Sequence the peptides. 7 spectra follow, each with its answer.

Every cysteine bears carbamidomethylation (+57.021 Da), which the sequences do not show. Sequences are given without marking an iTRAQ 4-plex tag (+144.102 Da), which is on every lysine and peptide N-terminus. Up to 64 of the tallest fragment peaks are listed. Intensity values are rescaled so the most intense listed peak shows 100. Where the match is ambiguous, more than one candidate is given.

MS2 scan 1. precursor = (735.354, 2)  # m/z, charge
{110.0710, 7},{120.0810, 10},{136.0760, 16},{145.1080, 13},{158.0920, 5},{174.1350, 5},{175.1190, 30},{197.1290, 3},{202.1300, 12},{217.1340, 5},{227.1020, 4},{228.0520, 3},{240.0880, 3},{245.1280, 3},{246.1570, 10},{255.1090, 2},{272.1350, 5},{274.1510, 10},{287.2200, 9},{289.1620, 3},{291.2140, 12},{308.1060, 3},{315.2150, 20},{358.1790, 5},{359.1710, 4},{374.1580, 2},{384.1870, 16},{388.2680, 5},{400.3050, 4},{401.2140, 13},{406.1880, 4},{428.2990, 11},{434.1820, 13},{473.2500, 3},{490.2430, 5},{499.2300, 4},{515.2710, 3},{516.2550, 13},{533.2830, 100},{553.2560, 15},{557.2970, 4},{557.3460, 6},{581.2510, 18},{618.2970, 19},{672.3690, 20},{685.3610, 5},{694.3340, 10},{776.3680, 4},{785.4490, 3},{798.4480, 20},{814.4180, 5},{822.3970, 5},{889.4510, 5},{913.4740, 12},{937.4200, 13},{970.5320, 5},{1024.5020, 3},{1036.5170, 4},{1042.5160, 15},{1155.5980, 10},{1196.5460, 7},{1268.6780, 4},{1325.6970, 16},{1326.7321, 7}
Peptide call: ECFLQDPFNR (0.99)
Ion assignments:
m/z 120.08: F immonium
m/z 145.11: cleaved tag
m/z 158.09: y1-NH3
m/z 175.12: y1
m/z 217.13: int(PF-CO)
m/z 245.13: int(PF)
m/z 246.16: a1
m/z 272.14: y2-NH3
m/z 274.15: b1
m/z 289.16: y2
m/z 308.11: int(CF)
m/z 359.17: int(PFN)
m/z 406.19: a2
m/z 434.18: b2
m/z 515.27: y4-H2O
m/z 516.26: y4-NH3
m/z 533.28: y4
m/z 553.26: a3
m/z 581.25: b3
m/z 694.33: b4
m/z 776.37: y6
m/z 822.40: b5
m/z 889.45: y7
m/z 937.42: b6
m/z 1036.52: y8
m/z 1196.55: y9

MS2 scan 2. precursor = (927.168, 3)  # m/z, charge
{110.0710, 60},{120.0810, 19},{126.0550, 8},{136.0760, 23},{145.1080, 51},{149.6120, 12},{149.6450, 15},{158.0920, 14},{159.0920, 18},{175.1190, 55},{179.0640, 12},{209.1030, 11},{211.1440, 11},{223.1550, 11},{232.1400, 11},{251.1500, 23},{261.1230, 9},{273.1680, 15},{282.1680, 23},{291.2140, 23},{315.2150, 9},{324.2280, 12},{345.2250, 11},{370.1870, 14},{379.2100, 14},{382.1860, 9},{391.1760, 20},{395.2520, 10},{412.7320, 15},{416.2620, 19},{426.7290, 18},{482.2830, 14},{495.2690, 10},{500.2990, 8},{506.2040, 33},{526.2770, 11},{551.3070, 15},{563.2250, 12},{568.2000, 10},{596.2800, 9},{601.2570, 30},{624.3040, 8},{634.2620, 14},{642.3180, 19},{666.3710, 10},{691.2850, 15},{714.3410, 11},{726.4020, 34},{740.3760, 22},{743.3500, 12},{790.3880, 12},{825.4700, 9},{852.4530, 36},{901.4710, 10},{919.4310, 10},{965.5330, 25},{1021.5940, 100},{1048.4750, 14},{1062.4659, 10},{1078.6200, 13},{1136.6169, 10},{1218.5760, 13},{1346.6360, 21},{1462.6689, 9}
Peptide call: HISCPLLILHAEDDPVVPFHLGR (0.99)
Ion assignments:
m/z 110.07: H immonium
m/z 120.08: F immonium
m/z 145.11: cleaved tag
m/z 158.09: y1-NH3
m/z 175.12: y1
m/z 209.10: int(HA)
m/z 211.14: int(PL)
m/z 223.16: int(LH-CO)
m/z 232.14: y2
m/z 251.15: int(LH)
m/z 282.17: b1
m/z 324.23: int(PLL)
m/z 345.23: y3
m/z 370.19: b5 2+
m/z 382.19: int(PFH)
m/z 395.25: b2
m/z 426.73: b6 2+
m/z 482.28: b3
m/z 495.27: int(PFHL)
m/z 624.30: b4-H2O
m/z 642.32: b4
m/z 726.40: y6
m/z 825.47: y7
m/z 852.45: b6
m/z 965.53: b7
m/z 1021.59: y9
m/z 1078.62: b8
m/z 1136.62: y10

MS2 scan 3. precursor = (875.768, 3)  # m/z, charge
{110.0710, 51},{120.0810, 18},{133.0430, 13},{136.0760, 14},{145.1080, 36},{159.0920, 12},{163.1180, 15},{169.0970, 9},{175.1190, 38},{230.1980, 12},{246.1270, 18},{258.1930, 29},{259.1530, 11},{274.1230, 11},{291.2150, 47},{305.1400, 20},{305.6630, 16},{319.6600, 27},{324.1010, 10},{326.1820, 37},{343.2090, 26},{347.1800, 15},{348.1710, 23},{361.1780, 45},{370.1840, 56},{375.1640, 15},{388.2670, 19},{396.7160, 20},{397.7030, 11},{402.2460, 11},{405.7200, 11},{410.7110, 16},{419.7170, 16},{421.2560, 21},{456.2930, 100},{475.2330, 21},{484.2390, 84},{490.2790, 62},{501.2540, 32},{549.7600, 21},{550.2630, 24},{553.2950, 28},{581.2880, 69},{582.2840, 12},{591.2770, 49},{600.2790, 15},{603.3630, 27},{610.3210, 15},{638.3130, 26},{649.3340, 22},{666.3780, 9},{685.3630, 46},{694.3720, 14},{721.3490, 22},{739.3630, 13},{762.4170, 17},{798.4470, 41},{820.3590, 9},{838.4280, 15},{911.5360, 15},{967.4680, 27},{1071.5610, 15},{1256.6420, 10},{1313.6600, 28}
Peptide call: NNQHTVEMTLGGGACIIGGDLPAR (0.99)
Ion assignments:
m/z 110.07: H immonium
m/z 133.04: C(cam) immonium
m/z 145.11: cleaved tag
m/z 169.10: int(PA)
m/z 175.12: y1
m/z 246.13: int(CI-CO)
m/z 259.15: b1
m/z 274.12: int(CI)
m/z 319.66: b4 2+
m/z 326.18: y3-NH3
m/z 343.21: y3
m/z 361.18: b5-H2O 2+
m/z 370.18: b5 2+
m/z 410.71: b6-H2O 2+
m/z 419.72: b6 2+
m/z 456.29: y4
m/z 475.23: b7-H2O 2+
m/z 484.24: b7 2+
m/z 501.25: b3
m/z 549.76: b8 2+
m/z 550.26: b8 2+ iso1
m/z 591.28: b9-H2O 2+
m/z 600.28: b9 2+
m/z 610.32: a4
m/z 638.31: b4
m/z 685.36: y7
m/z 721.35: b5-H2O
m/z 739.36: b5
m/z 798.45: y8
m/z 838.43: b6
m/z 911.54: y9
m/z 967.47: b7
m/z 1071.56: y10
m/z 1256.64: y13
m/z 1313.66: y14

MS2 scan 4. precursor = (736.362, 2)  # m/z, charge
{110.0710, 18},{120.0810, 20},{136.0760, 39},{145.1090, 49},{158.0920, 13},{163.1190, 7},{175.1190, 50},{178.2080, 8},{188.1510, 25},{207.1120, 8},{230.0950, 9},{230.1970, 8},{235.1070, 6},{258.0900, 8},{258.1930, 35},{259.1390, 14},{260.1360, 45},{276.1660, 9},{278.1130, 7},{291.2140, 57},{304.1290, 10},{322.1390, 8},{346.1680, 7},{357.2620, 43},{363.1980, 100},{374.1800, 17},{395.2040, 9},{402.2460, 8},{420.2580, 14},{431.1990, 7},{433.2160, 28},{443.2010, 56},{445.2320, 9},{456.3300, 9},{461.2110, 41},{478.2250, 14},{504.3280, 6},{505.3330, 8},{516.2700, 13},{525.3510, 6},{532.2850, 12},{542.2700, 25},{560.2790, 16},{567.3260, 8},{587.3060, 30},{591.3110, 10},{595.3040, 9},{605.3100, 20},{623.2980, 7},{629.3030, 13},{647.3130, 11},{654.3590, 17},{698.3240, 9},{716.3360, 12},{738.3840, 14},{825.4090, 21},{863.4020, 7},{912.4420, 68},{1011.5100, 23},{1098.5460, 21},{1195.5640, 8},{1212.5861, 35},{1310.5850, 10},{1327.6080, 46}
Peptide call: DNSVSSFLDSTR (0.99)
Ion assignments:
m/z 120.08: F immonium
m/z 145.11: cleaved tag
m/z 158.09: y1-NH3
m/z 175.12: y1
m/z 207.11: int(SF-CO)
m/z 235.11: int(SF)
m/z 259.14: y2-NH3
m/z 260.14: b1
m/z 276.17: y2
m/z 304.13: int(SSF-H2O)
m/z 322.14: int(SSF)
m/z 346.17: y3-NH3
m/z 363.20: y3
m/z 374.18: b2
m/z 433.22: a3
m/z 443.20: b3-H2O
m/z 461.21: b3
m/z 478.23: y4
m/z 532.29: a4
m/z 542.27: b4-H2O
m/z 560.28: b4
m/z 591.31: y5
m/z 629.30: b5-H2O
m/z 647.31: b5
m/z 716.34: b6-H2O
m/z 738.38: y6
m/z 825.41: y7
m/z 863.40: b7-H2O
m/z 912.44: y8
m/z 1011.51: y9
m/z 1098.55: y10
m/z 1195.56: y11-NH3
m/z 1212.59: y11

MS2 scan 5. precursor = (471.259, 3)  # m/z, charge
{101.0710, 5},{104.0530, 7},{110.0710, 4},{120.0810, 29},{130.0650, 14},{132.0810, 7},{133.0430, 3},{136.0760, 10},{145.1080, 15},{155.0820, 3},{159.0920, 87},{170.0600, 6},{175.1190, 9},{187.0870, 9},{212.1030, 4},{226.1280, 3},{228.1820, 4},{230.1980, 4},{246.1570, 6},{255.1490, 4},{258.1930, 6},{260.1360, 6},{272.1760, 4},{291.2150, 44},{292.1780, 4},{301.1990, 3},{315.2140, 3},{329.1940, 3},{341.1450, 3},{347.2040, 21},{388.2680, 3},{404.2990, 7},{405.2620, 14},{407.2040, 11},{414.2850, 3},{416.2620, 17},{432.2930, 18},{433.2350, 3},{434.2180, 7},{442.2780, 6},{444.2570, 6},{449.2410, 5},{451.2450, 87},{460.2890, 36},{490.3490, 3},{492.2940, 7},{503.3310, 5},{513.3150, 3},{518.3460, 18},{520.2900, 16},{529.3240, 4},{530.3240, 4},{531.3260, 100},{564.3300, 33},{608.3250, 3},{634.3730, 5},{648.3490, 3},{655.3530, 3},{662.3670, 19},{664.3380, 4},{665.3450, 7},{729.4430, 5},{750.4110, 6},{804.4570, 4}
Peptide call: TTIAMWLCK (0.99)
Ion assignments:
m/z 104.05: M immonium
m/z 133.04: C(cam) immonium
m/z 145.11: cleaved tag
m/z 159.09: W immonium
m/z 226.13: y2 2+
m/z 246.16: b1
m/z 291.22: y1
m/z 329.19: b2-H2O
m/z 347.20: b2
m/z 432.29: a3
m/z 433.24: y2-H2O
m/z 434.22: y2-NH3
m/z 442.28: b3-H2O
m/z 451.25: y2
m/z 460.29: b3
m/z 503.33: a4
m/z 513.32: b4-H2O
m/z 531.33: b4
m/z 564.33: y3
m/z 634.37: a5
m/z 662.37: b5
m/z 750.41: y4

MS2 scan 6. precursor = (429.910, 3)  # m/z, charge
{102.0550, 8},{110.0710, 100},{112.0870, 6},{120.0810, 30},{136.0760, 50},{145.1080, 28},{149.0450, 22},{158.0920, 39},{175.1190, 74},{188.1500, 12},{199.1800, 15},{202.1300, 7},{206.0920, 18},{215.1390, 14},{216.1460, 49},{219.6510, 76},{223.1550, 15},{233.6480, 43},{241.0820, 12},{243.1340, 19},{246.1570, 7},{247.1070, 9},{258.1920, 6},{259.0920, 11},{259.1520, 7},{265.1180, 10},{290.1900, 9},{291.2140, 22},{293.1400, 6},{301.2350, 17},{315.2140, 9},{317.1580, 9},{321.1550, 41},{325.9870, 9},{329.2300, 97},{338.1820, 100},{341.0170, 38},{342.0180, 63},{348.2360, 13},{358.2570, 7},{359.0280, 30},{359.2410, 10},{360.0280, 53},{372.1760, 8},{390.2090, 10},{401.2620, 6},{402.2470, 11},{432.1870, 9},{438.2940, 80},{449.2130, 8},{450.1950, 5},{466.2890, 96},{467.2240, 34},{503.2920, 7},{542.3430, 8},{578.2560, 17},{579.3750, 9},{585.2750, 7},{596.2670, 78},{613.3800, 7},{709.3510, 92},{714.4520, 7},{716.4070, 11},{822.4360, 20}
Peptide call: ALHLLEEYR (0.99)
Ion assignments:
m/z 102.06: E immonium
m/z 110.07: H immonium
m/z 112.09: R-NH3 immonium
m/z 136.08: Y immonium
m/z 145.11: cleaved tag
m/z 158.09: y1-NH3
m/z 175.12: y1
m/z 188.15: a1
m/z 215.14: int(LE-CO)
m/z 216.15: b1
m/z 233.65: b3 2+
m/z 241.08: int(EE-H2O)
m/z 243.13: int(LE)
m/z 259.09: int(EE)
m/z 290.19: b4 2+
m/z 301.24: a2
m/z 321.16: y2-NH3
m/z 329.23: b2
m/z 338.18: y2
m/z 372.18: int(LEE)
m/z 402.25: b6-H2O 2+
m/z 438.29: a3
m/z 449.21: y3-H2O
m/z 450.20: y3-NH3
m/z 466.29: b3
m/z 467.22: y3
m/z 578.26: y4-H2O
m/z 579.38: b4
m/z 596.27: y4
m/z 709.35: y5
m/z 822.44: y6

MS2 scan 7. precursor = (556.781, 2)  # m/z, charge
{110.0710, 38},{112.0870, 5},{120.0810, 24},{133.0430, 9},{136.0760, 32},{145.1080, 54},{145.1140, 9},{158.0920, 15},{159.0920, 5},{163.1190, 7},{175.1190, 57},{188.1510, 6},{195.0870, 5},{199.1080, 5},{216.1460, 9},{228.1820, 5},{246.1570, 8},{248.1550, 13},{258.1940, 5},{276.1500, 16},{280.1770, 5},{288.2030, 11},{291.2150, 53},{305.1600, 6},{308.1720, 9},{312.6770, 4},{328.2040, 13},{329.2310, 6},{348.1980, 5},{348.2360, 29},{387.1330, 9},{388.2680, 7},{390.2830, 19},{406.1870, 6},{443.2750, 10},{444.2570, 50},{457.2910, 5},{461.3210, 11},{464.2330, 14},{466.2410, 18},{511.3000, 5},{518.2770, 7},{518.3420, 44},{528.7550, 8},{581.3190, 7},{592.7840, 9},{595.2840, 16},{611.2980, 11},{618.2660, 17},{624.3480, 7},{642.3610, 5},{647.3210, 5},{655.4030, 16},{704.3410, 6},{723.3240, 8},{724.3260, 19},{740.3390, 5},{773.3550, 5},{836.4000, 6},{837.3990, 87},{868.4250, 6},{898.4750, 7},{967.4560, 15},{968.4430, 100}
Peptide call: MLEEGSFR (0.99)
Ion assignments:
m/z 112.09: R-NH3 immonium
m/z 120.08: F immonium
m/z 145.11: cleaved tag
m/z 158.09: y1-NH3
m/z 175.12: y1
m/z 248.16: a1
m/z 276.15: b1
m/z 305.16: y2-NH3
m/z 466.24: y4
m/z 518.28: b3
m/z 595.28: y5
m/z 647.32: b4
m/z 704.34: b5
m/z 724.33: y6
m/z 773.36: b6-H2O

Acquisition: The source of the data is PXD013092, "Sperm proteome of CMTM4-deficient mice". The analysed material came from Mus musculus. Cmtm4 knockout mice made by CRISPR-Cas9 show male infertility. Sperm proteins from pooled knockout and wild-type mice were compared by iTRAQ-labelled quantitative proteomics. Conditions of this sample: material: sperm; itraq mix: Cmtm4 knockout and wild type. Enzyme used for proteolysis: trypsin. The mass spectrometer used for acquisition was Q Exactive.